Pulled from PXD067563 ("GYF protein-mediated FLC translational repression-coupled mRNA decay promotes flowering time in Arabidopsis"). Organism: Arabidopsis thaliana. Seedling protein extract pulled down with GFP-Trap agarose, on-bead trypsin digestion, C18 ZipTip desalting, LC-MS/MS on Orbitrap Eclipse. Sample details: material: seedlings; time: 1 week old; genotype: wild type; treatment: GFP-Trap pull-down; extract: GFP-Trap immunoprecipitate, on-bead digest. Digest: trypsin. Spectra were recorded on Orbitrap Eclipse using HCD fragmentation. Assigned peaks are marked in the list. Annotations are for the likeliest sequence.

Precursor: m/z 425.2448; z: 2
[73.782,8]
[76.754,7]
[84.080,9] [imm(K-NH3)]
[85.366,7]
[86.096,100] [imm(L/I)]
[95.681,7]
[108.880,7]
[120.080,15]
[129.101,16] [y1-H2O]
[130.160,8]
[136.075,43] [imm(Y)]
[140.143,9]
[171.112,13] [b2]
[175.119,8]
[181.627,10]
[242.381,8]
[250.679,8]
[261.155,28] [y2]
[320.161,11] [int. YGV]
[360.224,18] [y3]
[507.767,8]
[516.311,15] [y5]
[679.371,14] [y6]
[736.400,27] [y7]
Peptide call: LGYGVVNK
Est. probability: 99%
PTMs: none
Chemical formula: C39H64N10O11
Calculated monoisotopic mass: 848.4756 Da
Precursor error: -0.7 ppm
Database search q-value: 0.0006
Neutral mass: 848.475 Da